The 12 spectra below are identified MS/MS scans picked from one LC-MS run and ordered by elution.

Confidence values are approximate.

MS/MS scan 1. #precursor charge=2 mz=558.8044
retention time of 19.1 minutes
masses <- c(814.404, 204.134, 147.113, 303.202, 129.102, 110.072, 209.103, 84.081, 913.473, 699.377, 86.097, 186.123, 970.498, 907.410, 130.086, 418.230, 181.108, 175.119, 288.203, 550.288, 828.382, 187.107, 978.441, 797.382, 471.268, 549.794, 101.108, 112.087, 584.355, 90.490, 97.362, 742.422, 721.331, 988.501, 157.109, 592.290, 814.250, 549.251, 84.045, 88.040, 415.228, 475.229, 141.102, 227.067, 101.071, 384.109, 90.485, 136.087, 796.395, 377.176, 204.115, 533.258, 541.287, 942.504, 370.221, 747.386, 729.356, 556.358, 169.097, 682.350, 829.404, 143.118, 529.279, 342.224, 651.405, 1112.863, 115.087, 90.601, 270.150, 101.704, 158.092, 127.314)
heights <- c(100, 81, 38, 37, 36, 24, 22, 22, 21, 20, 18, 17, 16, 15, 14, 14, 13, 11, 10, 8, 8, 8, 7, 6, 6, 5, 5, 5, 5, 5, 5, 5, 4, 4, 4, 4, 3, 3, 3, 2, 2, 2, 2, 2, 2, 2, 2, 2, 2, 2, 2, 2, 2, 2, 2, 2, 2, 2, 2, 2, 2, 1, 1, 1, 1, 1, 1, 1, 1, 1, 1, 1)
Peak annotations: K-NH3 immonium (84.081), L/I immonium (86.097), D immonium (88.040), K immonium (101.108), R-NH3 immonium (112.087), y1-H2O+ (129.102), y1-NH3+ (130.086), y1+ (147.113), y2-H2O+ (186.123), y2-NH3+ (187.107), y2+ (204.134), y3+ (303.202), a3+ (342.224), b3+ (370.221), y4+ (418.230), b4+ (471.268), y5+ (533.258), p-H2O++ (549.794), p-NH3++ (550.288), a5+ (556.358), b5+ (584.355), b6-NH3+ (682.350), b6+ (699.377), y7+ (747.386), b7-H2O+ (796.395), b7-NH3+ (797.382), b7+ (814.404), b8+ (913.473), a9+ (942.504), b9+ (970.498)
Top hit: RNVTIDDVGK, probability 99%
Another precursor seems to contribute: HAWEANTMR [z=2] - y1+ (175.119), b2+ (209.103), y5+ (592.290), y6+ (721.331), y7+ (907.410), y8+ (978.441)

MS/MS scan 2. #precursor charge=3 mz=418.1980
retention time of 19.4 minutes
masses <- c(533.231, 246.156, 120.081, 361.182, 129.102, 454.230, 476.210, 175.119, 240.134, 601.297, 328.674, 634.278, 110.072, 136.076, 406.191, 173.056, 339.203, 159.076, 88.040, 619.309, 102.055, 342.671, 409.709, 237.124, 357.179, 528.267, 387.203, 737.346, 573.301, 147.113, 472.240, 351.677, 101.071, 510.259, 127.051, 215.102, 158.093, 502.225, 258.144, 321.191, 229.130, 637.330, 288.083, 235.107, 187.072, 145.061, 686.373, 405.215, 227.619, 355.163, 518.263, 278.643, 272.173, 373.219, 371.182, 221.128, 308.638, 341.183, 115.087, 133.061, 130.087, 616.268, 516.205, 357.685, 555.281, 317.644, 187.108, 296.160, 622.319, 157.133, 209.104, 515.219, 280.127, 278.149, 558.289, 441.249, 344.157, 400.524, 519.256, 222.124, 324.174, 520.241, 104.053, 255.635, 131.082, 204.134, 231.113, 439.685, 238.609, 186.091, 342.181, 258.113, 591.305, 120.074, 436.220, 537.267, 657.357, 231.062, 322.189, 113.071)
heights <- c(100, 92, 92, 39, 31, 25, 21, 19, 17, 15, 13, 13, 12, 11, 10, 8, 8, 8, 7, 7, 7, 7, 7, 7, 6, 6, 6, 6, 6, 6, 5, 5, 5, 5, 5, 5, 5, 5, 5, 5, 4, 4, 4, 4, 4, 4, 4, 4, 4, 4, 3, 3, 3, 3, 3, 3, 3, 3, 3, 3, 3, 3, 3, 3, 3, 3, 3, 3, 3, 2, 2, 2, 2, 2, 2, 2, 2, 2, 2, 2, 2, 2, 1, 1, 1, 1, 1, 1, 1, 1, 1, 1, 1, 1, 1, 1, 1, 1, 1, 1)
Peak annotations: D immonium (88.040), a1+ (102.055), F immonium (120.081), int(TG-CO) (131.082), int(GD-CO) (145.061), y1-NH3+ (158.093), int(TG) (159.076), int(GD) (173.056), y1+ (175.119), int(DA) (187.072), int(VD-CO) (187.108), int(VD) (215.102), b4-H2O++ (227.619), y2-NH3+ (229.130), int(DD) (231.062), y4++ (238.609), b2-H2O+ (240.134), y2+ (246.156), y5-H2O++ (258.113), b2+ (258.144), int(GDD) (288.083), y6-H2O++ (308.638), y6++ (317.644), b3-H2O+ (339.203), y3-NH3+ (344.157), b6-H2O++ (351.677), y3+ (361.182), y8-H2O++ (439.685), b4-H2O+ (454.230), b4+ (472.240), y4+ (476.210), y5-H2O+ (515.219), y5-NH3+ (516.205), y5+ (533.231), b5-H2O+ (601.297), y6-H2O+ (616.268), b5+ (619.309), y6+ (634.278)
Top hit: EKVDFTGDDAR, probability 99%

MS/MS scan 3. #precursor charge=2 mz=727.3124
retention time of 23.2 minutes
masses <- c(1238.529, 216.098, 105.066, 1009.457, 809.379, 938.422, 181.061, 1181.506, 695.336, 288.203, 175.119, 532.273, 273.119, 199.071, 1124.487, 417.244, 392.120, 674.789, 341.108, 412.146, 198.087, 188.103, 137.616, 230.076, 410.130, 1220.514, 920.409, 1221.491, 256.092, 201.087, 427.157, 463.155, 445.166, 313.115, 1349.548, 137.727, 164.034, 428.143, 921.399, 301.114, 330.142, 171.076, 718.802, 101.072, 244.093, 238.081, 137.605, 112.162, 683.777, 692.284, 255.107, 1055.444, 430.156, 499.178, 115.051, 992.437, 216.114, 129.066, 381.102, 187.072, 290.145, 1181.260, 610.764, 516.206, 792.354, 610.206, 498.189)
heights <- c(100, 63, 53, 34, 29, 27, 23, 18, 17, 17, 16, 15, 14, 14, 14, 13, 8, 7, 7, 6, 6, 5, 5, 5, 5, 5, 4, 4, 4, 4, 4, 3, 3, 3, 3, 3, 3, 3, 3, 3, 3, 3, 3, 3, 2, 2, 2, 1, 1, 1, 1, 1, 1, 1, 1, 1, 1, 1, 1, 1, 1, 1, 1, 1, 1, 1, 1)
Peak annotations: Q immonium (101.072), int(GG) (115.051), y1+ (175.119), int(DA) (187.072), a2+ (188.103), b2-H2O+ (198.087), b2-NH3+ (199.071), int(AE) (201.087), b2+ (216.098), int(GGD) (230.076), int(EN) (244.093), b3-H2O+ (255.107), b3-NH3+ (256.092), b3+ (273.119), y2+ (288.203), int(GGDA) (301.114), b4-NH3+ (313.115), b4+ (330.142), y3+ (417.244), b5-H2O+ (427.157), b5-NH3+ (428.143), int(DAEN) (430.156), b5+ (445.166), b6-H2O+ (498.189), b6-NH3+ (499.178), b6+ (516.206), y4+ (532.273), y11-H2O++ (610.764), y12-H2O++ (674.789), y5+ (695.336), p-NH3++ (718.802), y6-NH3+ (792.354), y6+ (809.379), y7-H2O+ (920.409), y7-NH3+ (921.399), y7+ (938.422), y8-NH3+ (992.437), y8+ (1009.457), y9+ (1124.487), y10+ (1181.506), y11-H2O+ (1220.514), y11-NH3+ (1221.491), y11+ (1238.529), y12-NH3+ (1349.548)
Top hit: SQGGDAENYDEIR, probability 99%

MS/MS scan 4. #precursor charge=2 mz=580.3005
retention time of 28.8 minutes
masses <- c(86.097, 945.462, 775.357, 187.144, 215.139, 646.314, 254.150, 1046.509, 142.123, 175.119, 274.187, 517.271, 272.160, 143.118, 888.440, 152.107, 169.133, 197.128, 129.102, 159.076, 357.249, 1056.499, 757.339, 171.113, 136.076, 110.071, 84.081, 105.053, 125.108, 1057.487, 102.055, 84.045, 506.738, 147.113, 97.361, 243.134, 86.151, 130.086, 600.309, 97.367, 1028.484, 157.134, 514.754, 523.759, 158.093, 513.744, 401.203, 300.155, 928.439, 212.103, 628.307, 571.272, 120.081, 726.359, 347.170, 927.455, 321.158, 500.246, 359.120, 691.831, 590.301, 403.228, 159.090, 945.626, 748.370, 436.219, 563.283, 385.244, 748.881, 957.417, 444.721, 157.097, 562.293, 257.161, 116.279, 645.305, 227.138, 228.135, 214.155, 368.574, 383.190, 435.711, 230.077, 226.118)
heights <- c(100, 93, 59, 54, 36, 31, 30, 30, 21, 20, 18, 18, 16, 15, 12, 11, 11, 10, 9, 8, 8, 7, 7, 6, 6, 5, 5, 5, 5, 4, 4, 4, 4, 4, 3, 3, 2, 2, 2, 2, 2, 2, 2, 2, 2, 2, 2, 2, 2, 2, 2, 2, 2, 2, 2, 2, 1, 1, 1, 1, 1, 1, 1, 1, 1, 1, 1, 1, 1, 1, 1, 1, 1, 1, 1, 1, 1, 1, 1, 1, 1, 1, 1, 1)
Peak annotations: E-H2O immonium (84.045), L/I immonium (86.097), E immonium (102.055), int(GL-CO) (143.118), y1-NH3+ (158.093), int(TG) (159.076), int(GL) (171.113), y1+ (175.119), a2+ (187.144), b2-H2O+ (197.128), b2+ (215.139), int(LE) (243.134), b3-H2O+ (254.150), y2-NH3+ (257.161), b3+ (272.160), y2+ (274.187), int(GLE) (300.155), a4+ (357.249), b4+ (385.244), int(TGLE) (401.203), y3+ (403.228), y7++ (444.721), y4-NH3+ (500.246), y9-H2O++ (514.754), y4+ (517.271), y9++ (523.759), y5-H2O+ (628.307), y5+ (646.314), y6-H2O+ (757.339), y6+ (775.357), y7+ (888.440), y8-H2O+ (927.455), y8-NH3+ (928.439), y8+ (945.462), y9+ (1046.509)
Top hit: LTGLEENEVR, probability 99%

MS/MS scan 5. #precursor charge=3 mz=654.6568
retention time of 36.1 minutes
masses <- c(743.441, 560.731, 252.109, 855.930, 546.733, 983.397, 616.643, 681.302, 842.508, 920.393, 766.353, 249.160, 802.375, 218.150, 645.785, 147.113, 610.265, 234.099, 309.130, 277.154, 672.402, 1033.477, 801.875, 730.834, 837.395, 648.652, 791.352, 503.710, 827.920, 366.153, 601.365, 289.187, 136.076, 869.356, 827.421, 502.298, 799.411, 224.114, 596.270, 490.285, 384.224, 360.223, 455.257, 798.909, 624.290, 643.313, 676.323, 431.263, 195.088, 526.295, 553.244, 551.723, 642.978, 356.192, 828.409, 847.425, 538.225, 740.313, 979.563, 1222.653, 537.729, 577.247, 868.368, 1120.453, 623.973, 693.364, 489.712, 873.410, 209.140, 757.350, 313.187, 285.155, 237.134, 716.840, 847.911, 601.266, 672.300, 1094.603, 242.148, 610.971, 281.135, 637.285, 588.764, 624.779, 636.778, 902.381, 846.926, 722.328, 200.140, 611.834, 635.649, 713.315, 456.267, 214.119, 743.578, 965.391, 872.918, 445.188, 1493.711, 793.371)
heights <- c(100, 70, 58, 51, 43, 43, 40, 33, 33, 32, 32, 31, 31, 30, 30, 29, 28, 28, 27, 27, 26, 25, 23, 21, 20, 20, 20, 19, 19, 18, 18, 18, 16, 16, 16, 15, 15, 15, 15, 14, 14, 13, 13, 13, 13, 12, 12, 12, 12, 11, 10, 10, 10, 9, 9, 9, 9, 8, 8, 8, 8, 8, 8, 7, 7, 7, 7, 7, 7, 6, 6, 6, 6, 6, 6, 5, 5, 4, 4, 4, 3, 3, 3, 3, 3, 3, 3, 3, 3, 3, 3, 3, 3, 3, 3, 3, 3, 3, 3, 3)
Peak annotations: Y immonium (136.076), y1+ (147.113), int(GH) (195.088), y2-H2O+ (200.140), int(HV-CO) (209.140), int(AAA) (214.119), y2+ (218.150), a3+ (224.114), b3-H2O+ (234.099), int(HV) (237.134), int(VAA) (242.148), b3+ (252.109), a4+ (281.135), int(AAAA) (285.155), y3+ (289.187), b4+ (309.130), int(AAVA) (313.187), y4+ (360.223), b5+ (366.153), y5+ (431.263), y11++ (490.285), y6+ (502.298), b12-H2O++ (551.723), b12++ (560.731), b7+ (577.247), y7+ (601.365), b13++ (610.265), y14++ (611.834), y20+++ (616.643), y21+++ (635.649), b14-H2O++ (636.778), b14-H2O++ isotope (637.285), b14++ (645.785), p-H2O+++ (648.652), b15-H2O++ (672.300), y8+ (672.402), b15++ (681.302), y15++ (693.364), b16-NH3++ (722.328), b16++ (730.834), b8+ (740.313), y9+ (743.441), b17-H2O++ (757.350), b17++ (766.353), y17++ (798.909), y17++ isotope (799.411), b18++ (801.875), b18++ isotope (802.375), y18++ (827.421), y18++ isotope (827.920), b19++ (837.395), y10+ (842.508), y19-H2O++ (846.926), y19-NH3++ (847.425), y19++ (855.930), b10+ (868.368), b20++ (872.918), b11-H2O+ (965.391), y11+ (979.563), b11+ (983.397), y12+ (1094.603), b12+ (1120.453), y14+ (1222.653)
Top hit: GGHGGPNYGADHVAAVAAAAAK, probability 99%

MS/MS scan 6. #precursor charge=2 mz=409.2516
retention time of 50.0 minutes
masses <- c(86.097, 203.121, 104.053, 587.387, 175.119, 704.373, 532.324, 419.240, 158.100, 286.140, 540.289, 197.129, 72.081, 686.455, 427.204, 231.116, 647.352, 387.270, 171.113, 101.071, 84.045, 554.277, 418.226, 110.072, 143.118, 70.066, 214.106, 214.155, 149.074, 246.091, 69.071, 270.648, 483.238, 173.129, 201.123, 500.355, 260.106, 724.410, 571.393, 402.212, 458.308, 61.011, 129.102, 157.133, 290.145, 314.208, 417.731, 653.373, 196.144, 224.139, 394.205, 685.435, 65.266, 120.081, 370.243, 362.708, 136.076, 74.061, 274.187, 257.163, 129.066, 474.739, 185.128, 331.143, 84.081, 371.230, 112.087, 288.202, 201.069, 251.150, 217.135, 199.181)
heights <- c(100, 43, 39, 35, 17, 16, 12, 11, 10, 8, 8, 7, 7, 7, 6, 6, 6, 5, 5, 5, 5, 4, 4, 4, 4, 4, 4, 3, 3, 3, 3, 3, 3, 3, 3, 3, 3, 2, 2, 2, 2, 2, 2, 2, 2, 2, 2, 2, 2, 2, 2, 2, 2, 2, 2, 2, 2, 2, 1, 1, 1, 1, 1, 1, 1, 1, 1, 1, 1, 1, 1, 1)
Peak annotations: V immonium (72.081), L/I immonium (86.097), M immonium (104.053), R-NH3 immonium (112.087), int(SI-CO) (173.129), y1+ (175.119), int(SI) (201.123), a2+ (203.121), b2+ (231.116), y2-NH3+ (257.163), y2+ (274.187), int(SIL) (314.208), y3-NH3+ (370.243), y3+ (387.270), y4+ (500.355), y5+ (587.387), y6+ (686.455)
Top hit: MVSILVR, probability 99%
Another precursor seems to contribute: IGDLPFR [z=2] - b2+ (171.113), b3+ (286.140), y3+ (419.240), y4+ (532.324), y5+ (647.352), y6+ (704.373)

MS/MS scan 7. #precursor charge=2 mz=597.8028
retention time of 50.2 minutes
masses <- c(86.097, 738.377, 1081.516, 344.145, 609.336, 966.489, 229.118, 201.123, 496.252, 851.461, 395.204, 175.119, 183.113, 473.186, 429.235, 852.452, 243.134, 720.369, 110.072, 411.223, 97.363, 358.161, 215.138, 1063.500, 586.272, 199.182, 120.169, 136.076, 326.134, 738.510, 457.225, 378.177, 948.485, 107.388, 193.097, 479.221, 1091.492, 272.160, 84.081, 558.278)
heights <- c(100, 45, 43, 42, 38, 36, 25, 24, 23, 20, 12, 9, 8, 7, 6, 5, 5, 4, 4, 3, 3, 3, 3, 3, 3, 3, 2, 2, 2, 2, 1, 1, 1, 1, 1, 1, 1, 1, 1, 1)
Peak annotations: L/I immonium (86.097), Y immonium (136.076), y1+ (175.119), a2+ (201.123), int(LT) (215.138), b2+ (229.118), int(LE) (243.134), int(LTG) (272.160), b3-H2O+ (326.134), b3+ (344.145), int(DLE) (358.161), y3-NH3+ (378.177), y3+ (395.204), a4+ (429.235), b4+ (457.225), int(DDLE) (473.186), y4-NH3+ (479.221), y4+ (496.252), a5+ (558.278), b5+ (586.272), y5+ (609.336), y6-H2O+ (720.369), y6+ (738.377), y7+ (851.461), y8-H2O+ (948.485), y8+ (966.489), y9-H2O+ (1063.500), y9+ (1081.516)
Top hit: IDDLELTGYR, probability 99%

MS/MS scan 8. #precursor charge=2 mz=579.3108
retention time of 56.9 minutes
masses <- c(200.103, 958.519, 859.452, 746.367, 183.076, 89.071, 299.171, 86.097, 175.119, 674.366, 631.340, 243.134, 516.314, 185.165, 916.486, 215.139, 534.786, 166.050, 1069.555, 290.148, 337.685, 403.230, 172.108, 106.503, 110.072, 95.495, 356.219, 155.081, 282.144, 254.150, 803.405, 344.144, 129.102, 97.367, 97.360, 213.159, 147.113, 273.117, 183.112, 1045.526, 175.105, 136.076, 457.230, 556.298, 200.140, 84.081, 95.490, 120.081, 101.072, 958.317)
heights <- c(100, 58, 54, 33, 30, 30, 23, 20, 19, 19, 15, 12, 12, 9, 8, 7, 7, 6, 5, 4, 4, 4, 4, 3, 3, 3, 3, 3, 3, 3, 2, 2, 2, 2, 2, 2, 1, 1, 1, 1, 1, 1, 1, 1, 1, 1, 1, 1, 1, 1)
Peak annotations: L/I immonium (86.097), Q immonium (101.072), a2+ (172.108), y1+ (175.119), b2-NH3+ (183.076), int(VI-CO) (185.165), b2+ (200.103), int(VI) (213.159), y2-NH3+ (273.117), b3-NH3+ (282.144), y2+ (290.148), b3+ (299.171), int(IDD) (344.144), y3+ (403.230), int(IDDL) (457.230), y4+ (516.314), y9-H2O++ (534.786), y5+ (631.340), y6+ (746.367), y7+ (859.452), y8+ (958.519), y9-NH3+ (1069.555)
Top hit: AQVIDDLIDR, probability 99%

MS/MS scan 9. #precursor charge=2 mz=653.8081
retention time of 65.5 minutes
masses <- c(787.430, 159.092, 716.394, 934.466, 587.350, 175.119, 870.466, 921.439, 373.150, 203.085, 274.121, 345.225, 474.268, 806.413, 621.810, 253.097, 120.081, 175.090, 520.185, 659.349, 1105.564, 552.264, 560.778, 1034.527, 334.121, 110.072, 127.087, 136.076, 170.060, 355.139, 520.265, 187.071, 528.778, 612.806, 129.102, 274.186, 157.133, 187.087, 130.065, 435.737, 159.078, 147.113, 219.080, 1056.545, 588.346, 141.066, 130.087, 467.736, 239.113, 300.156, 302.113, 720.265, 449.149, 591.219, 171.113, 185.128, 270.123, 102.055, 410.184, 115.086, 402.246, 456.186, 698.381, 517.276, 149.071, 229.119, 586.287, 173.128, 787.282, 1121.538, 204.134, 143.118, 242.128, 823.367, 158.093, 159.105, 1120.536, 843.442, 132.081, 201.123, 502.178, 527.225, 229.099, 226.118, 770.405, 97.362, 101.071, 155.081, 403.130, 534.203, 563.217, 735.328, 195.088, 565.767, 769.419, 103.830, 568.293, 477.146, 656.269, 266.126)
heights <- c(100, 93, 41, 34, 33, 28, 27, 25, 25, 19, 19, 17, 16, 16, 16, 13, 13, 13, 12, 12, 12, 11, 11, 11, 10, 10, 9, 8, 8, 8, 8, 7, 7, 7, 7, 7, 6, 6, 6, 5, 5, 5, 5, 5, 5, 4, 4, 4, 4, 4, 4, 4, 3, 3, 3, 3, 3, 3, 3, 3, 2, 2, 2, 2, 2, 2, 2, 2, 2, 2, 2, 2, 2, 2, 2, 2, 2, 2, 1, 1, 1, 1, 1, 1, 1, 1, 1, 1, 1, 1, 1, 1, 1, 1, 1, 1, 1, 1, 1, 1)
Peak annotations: E immonium (102.055), int(AV-CO) (143.118), y1-NH3+ (158.093), a2+ (159.078), W immonium (159.092), int(AV) (171.113), y1+ (175.119), b2+ (187.071), int(M[+15.9949]A) (219.080), int(DW-CO) (274.121), y2+ (274.186), int(EAV) (300.156), int(DW) (302.113), int(WM[+15.9949]) (334.121), y3+ (345.225), b3-H2O+ (355.139), b3+ (373.150), y8-CH4SO++ (435.737), int(DWM[+15.9949]) (449.149), b4-CH4SO+ (456.186), y8++ (467.736), y4+ (474.268), b4-H2O+ (502.178), b4+ (520.185), b5-CH4SO+ (527.225), y9-CH4SO++ (528.778), int(WM[+15.9949]AE) (534.203), y9-NH3++ (552.264), y9++ (560.778), y5+ (587.350), b5+ (591.219), p-CH4SO++ (621.810), b6-CH4SO+ (656.269), y6-H2O+ (698.381), y6+ (716.394), b6+ (720.265), y7-H2O+ (769.419), y7-NH3+ (770.405), y7+ (787.430), y8-CH4SO+ (870.466), y8+ (934.466), y9-CH4SO+ (1056.545), y9+ (1120.536), y9+ isotope (1121.538)
Top hit: ADWM[+15.9949]AELEAVR, probability 99%

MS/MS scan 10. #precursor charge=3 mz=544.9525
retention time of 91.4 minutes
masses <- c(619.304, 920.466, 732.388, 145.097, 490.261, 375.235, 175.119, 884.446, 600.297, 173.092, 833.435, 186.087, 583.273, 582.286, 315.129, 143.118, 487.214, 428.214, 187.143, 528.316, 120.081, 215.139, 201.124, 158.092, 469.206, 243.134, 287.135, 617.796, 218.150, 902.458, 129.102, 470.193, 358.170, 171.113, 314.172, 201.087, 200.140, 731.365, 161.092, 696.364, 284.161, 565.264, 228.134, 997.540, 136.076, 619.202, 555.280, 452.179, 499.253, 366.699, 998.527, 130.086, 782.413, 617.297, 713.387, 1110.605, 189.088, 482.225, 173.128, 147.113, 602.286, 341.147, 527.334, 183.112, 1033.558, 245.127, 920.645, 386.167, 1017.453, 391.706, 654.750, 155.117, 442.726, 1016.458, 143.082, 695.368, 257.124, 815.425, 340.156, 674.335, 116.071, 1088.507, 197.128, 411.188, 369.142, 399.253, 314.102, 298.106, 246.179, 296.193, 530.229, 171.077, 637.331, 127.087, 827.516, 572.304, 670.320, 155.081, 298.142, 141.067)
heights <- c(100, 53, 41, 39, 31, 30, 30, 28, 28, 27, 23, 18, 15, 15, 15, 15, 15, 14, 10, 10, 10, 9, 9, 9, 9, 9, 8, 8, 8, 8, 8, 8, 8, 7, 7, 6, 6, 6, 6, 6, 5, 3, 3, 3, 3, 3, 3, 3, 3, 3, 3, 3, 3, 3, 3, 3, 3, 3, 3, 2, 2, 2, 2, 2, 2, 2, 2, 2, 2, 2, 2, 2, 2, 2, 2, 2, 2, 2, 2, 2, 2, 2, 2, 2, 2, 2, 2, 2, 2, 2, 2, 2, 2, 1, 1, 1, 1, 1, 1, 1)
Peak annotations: a2+ (145.097), b2-H2O+ (155.081), y1-NH3+ (158.092), int(ST-CO) (161.092), int(ST-H2O) (171.077), b2+ (173.092), int(IS-CO) (173.128), y1+ (175.119), int(IS-H2O) (183.112), int(AN) (186.087), int(TI-CO) (187.143), int(ST) (189.088), int(TI-H2O) (197.128), int(AE) (201.087), int(IS) (201.124), int(TI) (215.139), int(EL) (243.134), int(ANA) (257.124), b3+ (287.135), int(AEL) (314.172), int(NAE) (315.129), b4-NH3+ (341.147), b4+ (358.170), y6++ (366.699), y3+ (375.235), int(ANAE) (386.167), int(NAEL) (428.214), b5-H2O+ (469.206), b5-NH3+ (470.193), b5+ (487.214), y4+ (490.261), a6+ (572.304), b6-H2O+ (582.286), b6-NH3+ (583.273), b6+ (600.297), y5+ (619.304), b7-H2O+ (695.368), b7-NH3+ (696.364), b7+ (713.387), y6+ (732.388), b8-H2O+ (782.413), y7-H2O+ (815.425), y7+ (833.435), y8-H2O+ (902.458), y8+ (920.466), y9+ (1033.558)
Top hit: TANAELISTIEDSLR, probability 99%

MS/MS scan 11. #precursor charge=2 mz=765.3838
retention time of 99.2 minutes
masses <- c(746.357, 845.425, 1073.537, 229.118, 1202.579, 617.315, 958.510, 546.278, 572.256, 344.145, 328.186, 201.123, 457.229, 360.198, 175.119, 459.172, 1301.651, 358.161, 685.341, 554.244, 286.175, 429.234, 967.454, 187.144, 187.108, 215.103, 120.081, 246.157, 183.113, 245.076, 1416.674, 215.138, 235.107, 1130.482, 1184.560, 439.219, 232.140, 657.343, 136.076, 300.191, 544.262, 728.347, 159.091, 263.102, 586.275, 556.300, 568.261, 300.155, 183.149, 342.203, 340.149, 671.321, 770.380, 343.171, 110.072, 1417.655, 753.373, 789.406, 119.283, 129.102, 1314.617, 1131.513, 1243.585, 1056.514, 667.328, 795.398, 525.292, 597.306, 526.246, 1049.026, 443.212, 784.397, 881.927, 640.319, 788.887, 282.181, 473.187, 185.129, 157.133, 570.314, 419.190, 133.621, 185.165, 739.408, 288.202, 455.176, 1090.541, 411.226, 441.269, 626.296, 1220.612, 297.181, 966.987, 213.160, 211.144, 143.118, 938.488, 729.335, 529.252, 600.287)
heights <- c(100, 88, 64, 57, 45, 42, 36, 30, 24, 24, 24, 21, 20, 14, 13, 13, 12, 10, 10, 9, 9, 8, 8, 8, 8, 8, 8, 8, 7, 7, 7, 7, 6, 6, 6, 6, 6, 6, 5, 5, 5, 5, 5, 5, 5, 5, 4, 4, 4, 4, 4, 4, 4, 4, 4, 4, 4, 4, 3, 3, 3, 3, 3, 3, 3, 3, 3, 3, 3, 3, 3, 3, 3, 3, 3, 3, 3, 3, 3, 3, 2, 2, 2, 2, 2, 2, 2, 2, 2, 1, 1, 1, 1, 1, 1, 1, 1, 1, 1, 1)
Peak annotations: W immonium (159.091), y1+ (175.119), int(LV-CO) (185.165), int(DV-CO) (187.108), a2+ (201.123), int(LV) (213.160), int(DV) (215.103), b2+ (229.118), int(ED) (245.076), y2+ (246.157), int(VEA) (300.155), a3+ (300.191), b3+ (328.186), int(EDL-H2O) (340.149), int(LVE) (342.203), y3-NH3+ (343.171), int(DVE) (344.145), int(EDL) (358.161), y3+ (360.198), a4+ (429.234), b4-H2O+ (439.219), b4+ (457.229), int(DVED) (459.172), y4-NH3+ (529.252), a5+ (544.262), y4+ (546.278), b5-H2O+ (554.244), b5+ (572.256), y5-NH3+ (600.287), y5+ (617.315), a6+ (657.343), b6-H2O+ (667.328), b6+ (685.341), y6-H2O+ (728.347), y6-NH3+ (729.335), y6+ (746.357), y7+ (845.425), y8+ (958.510), y9-NH3+ (1056.514), y9+ (1073.537), y10-H2O+ (1184.560), y10+ (1202.579), y11+ (1301.651), y12+ (1416.674)
Top hit: LDVEDLVEAWNAR, probability 99%

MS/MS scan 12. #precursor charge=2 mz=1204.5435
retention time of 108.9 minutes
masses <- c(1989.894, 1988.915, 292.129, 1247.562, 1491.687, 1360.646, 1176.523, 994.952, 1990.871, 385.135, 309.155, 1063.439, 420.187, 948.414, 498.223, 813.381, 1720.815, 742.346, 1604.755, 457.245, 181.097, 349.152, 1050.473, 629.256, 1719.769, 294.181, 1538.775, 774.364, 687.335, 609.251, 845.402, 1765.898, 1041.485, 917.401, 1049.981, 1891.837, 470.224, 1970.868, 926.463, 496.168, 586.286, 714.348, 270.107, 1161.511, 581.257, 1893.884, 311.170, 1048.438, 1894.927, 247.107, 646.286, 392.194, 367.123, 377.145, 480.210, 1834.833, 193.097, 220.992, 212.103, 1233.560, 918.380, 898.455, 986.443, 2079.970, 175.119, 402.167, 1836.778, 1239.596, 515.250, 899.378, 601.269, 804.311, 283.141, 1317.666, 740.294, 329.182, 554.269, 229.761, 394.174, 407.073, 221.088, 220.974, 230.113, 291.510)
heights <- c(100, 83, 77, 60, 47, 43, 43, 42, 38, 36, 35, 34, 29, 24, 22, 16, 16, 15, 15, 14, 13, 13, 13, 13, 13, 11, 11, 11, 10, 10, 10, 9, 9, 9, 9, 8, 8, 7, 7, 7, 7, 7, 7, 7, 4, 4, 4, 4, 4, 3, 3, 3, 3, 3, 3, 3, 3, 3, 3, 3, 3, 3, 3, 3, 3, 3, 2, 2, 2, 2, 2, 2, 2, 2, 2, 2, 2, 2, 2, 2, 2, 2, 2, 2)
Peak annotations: int(PGD) (270.107), int(QPG) (283.141), b3+ (292.129), y2+ (294.181), int(GYQ) (349.152), int(PGDD) (385.135), a4+ (392.194), b4+ (420.187), y3+ (457.245), int(PGDDI) (498.223), y4+ (586.286), int(PGDDIM) (629.256), y5+ (687.335), y6+ (774.364), b8+ (804.311), y7+ (845.402), b9-H2O+ (899.378), b9+ (917.401), y8+ (948.414), y18-NH3++ (986.443), y18++ (994.952), b10+ (1048.438), y19-H2O++ (1049.981), y19-NH3++ (1050.473), y9+ (1063.439), b11+ (1161.511), y10+ (1176.523), y11+ (1247.562), y12+ (1360.646), y13+ (1491.687), y14+ (1604.755), y16+ (1834.833), y17+ (1891.837), y18-H2O+ (1970.868), y18+ (1988.915)
Top hit: AGYQPGDDIMLALDCASTEYFK, probability 90%

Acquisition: Sample source (organism): Paracoccus denitrificans SD1. Recorded for this sample: material: cells. Digestion was done with trypsin. The peptide ions were fragmented by HCD; the mass spectrometer was Orbitrap Exploris 480.